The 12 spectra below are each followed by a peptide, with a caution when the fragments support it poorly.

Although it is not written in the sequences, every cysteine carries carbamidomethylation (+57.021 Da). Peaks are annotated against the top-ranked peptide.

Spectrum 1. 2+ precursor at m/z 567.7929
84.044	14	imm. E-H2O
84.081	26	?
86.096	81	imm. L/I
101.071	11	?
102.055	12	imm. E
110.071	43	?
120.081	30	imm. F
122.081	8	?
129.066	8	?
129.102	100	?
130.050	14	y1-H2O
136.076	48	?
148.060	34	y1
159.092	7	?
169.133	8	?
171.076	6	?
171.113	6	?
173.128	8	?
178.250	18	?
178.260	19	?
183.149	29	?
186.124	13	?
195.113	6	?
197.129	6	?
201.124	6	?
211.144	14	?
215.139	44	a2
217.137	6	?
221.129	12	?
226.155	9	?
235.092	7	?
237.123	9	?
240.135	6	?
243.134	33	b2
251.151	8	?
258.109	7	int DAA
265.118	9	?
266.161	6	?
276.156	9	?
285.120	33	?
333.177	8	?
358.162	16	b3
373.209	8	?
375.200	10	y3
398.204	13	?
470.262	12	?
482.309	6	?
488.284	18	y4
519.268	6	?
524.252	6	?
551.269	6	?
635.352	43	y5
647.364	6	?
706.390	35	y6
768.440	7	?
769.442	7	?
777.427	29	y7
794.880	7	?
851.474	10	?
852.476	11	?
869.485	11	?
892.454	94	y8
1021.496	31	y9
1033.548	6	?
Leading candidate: IEDAAFLARE
ID confidence: high, 99%
Could also be: none
Formula: C50H79N13O17
Share of listed intensity explained: 46%
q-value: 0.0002
Order not fixed by the main ion series: A8-R9

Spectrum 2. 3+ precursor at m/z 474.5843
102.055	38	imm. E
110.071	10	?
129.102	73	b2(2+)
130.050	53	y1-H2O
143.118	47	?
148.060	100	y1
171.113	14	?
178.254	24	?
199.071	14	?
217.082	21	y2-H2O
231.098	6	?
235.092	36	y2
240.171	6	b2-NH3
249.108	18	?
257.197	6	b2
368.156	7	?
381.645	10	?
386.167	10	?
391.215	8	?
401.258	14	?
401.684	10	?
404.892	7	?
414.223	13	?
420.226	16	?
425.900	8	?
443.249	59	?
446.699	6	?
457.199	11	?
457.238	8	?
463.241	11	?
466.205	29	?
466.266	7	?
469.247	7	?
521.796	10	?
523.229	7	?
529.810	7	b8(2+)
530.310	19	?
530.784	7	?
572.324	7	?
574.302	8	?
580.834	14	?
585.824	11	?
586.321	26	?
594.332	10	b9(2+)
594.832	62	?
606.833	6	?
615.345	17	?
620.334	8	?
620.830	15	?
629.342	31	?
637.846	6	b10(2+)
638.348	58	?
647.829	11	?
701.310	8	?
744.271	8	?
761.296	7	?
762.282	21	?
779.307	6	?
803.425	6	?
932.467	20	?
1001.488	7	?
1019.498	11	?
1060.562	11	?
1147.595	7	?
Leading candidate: KKYKRQPEESE
ID confidence: fairly high, 90%
Could also be: none
Formula: C61H100N18O21
Share of listed intensity explained: 31%
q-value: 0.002
Species: Homo sapiens
Order not fixed by the main ion series: Y3-E8

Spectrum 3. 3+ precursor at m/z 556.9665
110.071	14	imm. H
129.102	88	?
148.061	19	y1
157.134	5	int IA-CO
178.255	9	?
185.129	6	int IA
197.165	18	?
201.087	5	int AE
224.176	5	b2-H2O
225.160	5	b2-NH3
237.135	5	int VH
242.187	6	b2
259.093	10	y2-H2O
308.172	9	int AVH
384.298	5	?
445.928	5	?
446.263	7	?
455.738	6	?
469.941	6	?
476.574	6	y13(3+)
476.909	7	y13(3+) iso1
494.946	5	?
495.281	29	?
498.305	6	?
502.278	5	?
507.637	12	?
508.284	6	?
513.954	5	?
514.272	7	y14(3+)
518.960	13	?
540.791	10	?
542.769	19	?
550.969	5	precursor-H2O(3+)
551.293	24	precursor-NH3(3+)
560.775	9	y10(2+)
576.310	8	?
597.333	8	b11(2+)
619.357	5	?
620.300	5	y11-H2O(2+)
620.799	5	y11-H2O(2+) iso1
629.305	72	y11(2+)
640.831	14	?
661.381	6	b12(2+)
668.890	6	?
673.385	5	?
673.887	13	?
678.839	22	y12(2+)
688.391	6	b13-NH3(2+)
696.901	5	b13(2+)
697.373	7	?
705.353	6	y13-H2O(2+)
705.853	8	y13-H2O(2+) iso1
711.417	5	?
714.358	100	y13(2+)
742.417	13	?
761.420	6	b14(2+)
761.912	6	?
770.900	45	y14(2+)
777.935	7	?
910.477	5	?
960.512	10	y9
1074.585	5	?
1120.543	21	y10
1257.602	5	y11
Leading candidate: KIAVHCTVRGAKAEE
ID confidence: high, 99%
Could also be: none
Formula: C70H121N23O22S
Share of listed intensity explained: 57%
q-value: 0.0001
Species: Homo sapiens
Order not fixed by the main ion series: T7-A11

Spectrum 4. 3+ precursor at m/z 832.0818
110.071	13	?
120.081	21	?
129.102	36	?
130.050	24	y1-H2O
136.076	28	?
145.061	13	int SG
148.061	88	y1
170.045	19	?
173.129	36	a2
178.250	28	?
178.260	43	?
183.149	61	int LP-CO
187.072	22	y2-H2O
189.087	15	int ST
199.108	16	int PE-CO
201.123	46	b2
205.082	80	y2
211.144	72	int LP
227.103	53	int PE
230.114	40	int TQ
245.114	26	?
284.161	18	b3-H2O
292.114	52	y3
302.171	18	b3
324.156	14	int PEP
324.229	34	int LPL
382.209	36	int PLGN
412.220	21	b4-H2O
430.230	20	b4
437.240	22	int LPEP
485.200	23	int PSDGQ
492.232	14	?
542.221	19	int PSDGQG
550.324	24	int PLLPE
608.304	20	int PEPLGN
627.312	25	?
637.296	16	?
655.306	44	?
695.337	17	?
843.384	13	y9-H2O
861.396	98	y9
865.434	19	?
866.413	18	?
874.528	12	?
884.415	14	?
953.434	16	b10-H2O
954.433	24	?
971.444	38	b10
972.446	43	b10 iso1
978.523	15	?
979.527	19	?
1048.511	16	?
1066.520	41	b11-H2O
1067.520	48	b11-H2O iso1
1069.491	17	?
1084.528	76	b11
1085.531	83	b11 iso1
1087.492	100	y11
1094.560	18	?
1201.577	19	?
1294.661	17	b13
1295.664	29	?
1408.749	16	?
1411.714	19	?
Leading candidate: SLTQPSDGQGLPLLPEPLGNSTSGE
ID confidence: fairly high, 90%
Could also be: none
Formula: C106H172N28O41
Share of listed intensity explained: 71%
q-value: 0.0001
Species: Homo sapiens
Order not fixed by the main ion series: S1-L2, P5-G10, P12-L13, P15-E16, P17-T22

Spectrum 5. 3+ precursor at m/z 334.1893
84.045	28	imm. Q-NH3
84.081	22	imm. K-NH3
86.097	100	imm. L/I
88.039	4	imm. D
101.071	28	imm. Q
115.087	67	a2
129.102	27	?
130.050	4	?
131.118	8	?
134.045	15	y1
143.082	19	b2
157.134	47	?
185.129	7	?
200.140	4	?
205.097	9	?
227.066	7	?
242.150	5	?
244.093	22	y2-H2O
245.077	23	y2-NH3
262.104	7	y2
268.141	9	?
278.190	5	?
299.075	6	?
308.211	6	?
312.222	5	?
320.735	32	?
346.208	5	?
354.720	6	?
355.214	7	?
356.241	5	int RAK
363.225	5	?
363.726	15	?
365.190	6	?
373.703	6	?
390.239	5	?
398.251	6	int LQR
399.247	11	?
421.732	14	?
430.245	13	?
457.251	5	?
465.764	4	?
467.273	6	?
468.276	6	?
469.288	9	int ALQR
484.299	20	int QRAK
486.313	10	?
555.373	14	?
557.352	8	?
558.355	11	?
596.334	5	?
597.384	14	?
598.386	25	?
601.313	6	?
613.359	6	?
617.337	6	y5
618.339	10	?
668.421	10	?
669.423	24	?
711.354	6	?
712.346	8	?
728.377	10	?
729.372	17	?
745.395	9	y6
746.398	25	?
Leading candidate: AALQRAKQD
ID confidence: fairly high, 90%
Could also be: KARQQLQE - very low, 5%
The evidence is split between these peptides.
Formula: C41H73N15O14
Share of listed intensity explained: 44%
Order not fixed by the main ion series: R5-K7

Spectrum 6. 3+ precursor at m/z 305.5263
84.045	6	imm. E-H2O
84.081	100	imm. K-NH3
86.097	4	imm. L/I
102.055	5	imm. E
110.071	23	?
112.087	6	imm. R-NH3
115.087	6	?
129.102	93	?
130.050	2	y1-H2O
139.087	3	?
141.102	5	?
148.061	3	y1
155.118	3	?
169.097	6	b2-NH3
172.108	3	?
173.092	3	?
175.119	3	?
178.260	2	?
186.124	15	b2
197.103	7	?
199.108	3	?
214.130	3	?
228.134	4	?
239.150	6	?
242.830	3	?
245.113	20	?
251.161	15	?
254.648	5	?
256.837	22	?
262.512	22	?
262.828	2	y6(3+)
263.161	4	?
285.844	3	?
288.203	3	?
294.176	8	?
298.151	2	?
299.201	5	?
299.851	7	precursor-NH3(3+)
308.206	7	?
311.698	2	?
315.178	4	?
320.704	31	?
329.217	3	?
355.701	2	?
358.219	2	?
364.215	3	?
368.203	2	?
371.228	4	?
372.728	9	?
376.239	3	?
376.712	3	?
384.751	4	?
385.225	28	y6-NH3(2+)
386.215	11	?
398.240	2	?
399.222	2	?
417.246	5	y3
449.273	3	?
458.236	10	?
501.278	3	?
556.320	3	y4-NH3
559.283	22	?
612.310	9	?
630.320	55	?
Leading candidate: KGRRIRE
ID confidence: low, 55%
Could also be: none

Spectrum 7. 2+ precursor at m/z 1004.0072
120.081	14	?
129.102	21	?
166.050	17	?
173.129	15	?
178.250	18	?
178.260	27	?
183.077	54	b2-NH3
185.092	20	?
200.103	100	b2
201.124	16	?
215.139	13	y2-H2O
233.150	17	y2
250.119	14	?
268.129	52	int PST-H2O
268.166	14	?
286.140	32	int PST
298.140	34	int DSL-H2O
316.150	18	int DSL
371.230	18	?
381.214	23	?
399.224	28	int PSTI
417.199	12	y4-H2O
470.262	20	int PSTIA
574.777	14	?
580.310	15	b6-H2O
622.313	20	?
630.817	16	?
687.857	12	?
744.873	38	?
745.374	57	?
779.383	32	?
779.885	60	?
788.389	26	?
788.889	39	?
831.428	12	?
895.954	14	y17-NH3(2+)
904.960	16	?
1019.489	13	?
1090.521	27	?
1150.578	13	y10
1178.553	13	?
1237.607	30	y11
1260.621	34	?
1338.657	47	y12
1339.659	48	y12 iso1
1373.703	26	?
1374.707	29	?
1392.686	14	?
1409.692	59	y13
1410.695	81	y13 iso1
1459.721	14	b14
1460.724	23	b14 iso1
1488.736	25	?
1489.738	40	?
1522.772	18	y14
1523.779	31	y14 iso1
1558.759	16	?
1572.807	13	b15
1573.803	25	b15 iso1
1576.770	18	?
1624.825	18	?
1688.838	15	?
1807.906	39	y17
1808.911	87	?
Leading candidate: AQPSTIATSMRDSLIDSLT
ID confidence: high, 99%
Could also be: none
Formula: C83H143N23O32S
Share of listed intensity explained: 48%
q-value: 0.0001
Species: Homo sapiens
Order not fixed by the main ion series: A1-Q2, P3-T5, M10-L14, D16-S17, L18-T19

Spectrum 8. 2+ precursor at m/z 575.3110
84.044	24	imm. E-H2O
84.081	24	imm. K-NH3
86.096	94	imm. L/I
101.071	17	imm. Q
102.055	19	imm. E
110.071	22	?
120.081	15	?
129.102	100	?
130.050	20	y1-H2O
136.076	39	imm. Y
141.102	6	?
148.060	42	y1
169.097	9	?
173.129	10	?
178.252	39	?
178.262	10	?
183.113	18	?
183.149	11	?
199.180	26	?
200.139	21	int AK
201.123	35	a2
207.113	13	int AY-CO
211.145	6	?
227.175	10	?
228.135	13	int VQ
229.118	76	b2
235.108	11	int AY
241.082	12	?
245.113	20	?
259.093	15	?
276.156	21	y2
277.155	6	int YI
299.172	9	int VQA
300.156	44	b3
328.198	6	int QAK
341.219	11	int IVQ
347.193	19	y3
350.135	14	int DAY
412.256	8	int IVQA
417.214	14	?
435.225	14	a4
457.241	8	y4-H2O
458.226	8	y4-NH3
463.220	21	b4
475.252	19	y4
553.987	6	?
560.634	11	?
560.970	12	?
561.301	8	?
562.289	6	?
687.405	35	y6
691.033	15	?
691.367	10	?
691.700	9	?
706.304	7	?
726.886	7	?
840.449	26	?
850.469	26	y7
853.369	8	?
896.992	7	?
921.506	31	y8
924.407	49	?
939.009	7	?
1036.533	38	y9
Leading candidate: IDAYIVQAKE
ID confidence: high, 99%
Could also be: none
Formula: C52H84N12O17
Share of listed intensity explained: 60%
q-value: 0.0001
Species: Homo sapiens
Order not fixed by the main ion series: I5-V6

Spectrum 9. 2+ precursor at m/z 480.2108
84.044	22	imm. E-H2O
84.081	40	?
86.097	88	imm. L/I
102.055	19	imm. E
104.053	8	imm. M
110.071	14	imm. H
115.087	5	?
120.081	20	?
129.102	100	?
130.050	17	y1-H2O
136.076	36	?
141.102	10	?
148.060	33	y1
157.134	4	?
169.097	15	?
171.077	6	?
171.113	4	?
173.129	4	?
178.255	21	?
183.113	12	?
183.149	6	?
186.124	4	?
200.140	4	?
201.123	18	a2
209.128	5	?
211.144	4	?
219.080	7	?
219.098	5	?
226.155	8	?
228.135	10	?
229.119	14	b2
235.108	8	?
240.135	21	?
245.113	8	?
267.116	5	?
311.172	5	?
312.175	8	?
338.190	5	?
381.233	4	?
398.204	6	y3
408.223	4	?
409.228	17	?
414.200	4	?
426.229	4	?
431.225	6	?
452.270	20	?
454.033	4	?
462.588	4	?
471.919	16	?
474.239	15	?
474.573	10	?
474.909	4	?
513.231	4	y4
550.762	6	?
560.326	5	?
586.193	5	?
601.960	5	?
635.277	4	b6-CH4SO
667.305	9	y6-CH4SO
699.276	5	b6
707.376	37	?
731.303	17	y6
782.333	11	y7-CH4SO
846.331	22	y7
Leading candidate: LDAM[+15.9949]DHLE
ID confidence: high, 99%
Could also be: none
Formula: C39H62N10O16S
Share of listed intensity explained: 36%
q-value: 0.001
Species: Homo sapiens
Order not fixed by the main ion series: A3-M4

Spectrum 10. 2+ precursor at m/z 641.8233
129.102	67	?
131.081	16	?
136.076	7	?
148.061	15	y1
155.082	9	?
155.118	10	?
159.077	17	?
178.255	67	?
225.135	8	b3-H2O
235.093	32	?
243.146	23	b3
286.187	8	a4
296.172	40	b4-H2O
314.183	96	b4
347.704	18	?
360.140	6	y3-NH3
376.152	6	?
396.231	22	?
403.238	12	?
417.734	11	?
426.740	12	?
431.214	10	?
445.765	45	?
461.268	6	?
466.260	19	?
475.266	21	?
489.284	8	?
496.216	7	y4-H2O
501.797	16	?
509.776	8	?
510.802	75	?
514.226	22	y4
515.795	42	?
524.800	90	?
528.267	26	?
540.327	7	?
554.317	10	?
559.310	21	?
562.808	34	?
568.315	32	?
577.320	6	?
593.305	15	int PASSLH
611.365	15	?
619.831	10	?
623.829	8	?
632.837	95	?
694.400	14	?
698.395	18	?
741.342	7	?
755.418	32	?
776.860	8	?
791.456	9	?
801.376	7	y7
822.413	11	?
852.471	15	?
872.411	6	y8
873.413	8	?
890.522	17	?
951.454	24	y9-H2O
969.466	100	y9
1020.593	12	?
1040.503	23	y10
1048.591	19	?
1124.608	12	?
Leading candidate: GGKAPASSLHTQE
ID confidence: high, 99%
Could also be: none
Formula: C53H87N17O20
Share of listed intensity explained: 27%
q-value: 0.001
Species: Homo sapiens
Order not fixed by the main ion series: G1-K3, S7-L9, H10-Q12

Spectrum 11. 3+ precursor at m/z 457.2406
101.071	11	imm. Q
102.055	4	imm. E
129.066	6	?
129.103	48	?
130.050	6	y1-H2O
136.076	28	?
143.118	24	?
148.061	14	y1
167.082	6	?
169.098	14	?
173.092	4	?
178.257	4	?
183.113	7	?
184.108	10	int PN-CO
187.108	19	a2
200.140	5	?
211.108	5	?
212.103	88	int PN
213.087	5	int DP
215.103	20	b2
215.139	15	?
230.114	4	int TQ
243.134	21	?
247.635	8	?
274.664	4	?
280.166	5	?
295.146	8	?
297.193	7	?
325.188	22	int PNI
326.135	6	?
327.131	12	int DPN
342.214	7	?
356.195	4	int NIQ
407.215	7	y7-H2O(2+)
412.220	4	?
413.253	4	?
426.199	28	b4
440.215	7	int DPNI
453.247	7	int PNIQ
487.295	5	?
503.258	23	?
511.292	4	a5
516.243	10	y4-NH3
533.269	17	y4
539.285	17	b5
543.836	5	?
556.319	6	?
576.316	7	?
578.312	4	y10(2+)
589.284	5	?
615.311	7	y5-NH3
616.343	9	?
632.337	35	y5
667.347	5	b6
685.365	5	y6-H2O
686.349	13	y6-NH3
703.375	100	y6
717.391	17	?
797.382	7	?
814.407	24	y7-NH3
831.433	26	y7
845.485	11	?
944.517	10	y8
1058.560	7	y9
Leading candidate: VDPNIQAVRTQE
ID confidence: high, 99%
Could also be: none
Formula: C57H96N18O21
Share of listed intensity explained: 62%
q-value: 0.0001
Species: Homo sapiens
Order not fixed by the main ion series: V1-D2, R9-Q11

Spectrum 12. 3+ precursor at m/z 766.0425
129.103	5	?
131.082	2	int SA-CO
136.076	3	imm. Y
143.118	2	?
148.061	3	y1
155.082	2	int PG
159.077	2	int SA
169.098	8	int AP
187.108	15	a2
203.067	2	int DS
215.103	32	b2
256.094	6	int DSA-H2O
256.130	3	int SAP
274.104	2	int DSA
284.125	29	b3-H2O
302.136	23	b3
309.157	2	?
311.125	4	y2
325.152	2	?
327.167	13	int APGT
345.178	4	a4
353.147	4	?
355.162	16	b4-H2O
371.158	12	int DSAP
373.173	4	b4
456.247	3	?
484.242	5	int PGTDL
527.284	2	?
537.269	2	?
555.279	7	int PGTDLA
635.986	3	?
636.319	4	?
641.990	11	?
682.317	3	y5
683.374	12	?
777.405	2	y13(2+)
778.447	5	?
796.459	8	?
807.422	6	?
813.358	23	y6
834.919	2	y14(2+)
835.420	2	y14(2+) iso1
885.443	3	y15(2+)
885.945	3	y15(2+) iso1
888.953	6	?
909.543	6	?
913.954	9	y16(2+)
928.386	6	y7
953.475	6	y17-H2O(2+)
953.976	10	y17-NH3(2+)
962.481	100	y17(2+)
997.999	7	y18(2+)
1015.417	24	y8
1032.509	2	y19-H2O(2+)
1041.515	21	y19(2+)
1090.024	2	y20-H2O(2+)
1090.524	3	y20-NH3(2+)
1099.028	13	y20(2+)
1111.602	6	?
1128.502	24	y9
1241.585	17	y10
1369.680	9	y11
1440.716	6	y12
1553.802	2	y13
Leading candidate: VDSAPGTDLAKILSDMRSQYE
ID confidence: high, 99%
Could also be: none
Formula: C97H158N26O36S
Share of listed intensity explained: 85%
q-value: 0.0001
Species: Homo sapiens
Order not fixed by the main ion series: R17-Q19

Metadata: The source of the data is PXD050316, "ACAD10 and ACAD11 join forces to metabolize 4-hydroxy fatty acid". Taxonomy: Homo sapiens. Sample details: material: cell lysate affinity pull-down; extract: anti-HA pull-down. Proteins were subjected to digestion with Glu-C. Acquired on Orbitrap Fusion Lumos with HCD.